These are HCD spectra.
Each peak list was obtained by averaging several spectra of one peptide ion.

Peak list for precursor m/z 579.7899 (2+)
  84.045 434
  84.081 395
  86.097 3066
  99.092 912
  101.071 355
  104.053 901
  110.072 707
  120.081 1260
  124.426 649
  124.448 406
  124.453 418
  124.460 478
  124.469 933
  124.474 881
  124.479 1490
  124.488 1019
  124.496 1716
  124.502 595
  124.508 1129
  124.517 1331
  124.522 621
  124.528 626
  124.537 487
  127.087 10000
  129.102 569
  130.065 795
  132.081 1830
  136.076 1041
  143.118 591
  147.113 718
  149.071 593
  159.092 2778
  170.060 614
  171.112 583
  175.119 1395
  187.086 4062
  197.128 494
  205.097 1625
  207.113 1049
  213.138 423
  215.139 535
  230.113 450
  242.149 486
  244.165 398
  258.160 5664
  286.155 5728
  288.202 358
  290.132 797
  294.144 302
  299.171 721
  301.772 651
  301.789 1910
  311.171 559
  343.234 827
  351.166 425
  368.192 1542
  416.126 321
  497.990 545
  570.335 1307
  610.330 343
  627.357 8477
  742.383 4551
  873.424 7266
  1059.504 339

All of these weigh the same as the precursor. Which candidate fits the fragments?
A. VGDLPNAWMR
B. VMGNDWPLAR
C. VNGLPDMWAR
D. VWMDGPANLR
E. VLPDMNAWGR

D, i.e. VWMDGPANLR. Match counts for b and y ions: 2 for A, 2 for B, 2 for C, 8 for D and 2 for E.

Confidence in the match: 0.99
Fragment assignments: 175.119 [y1]; 288.202 [y2]; 570.335 [y5]; 627.357 [y6]; 742.383 [y7]; 873.424 [y8]; 1059.504 [y9]; 286.155 [b2]; 610.330 [y6-NH3]; 258.160 [a2]; 299.171 [internal-ANL]; 86.097 [Imm-L/I]; 104.053 [Imm-M]; 159.092 [Imm-W]